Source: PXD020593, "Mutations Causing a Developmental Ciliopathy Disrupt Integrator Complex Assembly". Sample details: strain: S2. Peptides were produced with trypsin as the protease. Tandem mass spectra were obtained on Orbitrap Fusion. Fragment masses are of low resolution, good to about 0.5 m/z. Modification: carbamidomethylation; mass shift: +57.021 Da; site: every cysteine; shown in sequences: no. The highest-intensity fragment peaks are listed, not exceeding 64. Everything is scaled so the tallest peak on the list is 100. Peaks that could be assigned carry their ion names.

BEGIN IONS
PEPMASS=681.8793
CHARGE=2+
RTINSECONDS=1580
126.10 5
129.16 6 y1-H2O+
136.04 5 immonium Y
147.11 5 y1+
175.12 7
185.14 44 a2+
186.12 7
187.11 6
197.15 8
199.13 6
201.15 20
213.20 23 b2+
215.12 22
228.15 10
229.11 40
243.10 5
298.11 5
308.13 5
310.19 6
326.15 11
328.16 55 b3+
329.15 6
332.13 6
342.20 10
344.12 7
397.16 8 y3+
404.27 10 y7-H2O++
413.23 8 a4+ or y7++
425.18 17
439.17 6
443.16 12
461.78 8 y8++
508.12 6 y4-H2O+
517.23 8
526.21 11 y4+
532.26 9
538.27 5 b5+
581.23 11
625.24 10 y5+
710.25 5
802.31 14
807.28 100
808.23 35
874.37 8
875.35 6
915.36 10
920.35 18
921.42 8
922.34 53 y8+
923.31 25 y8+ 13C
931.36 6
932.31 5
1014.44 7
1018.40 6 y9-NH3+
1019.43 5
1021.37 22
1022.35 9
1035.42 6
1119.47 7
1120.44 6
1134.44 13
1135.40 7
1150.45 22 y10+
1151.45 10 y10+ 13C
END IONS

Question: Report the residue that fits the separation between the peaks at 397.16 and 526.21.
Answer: Here the gap is 129.05, a match for glutamate (E) with its residue mass of 129.04.

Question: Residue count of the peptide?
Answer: Residues: 12.

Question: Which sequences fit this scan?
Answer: LVDLPTVVESYK, probability 99%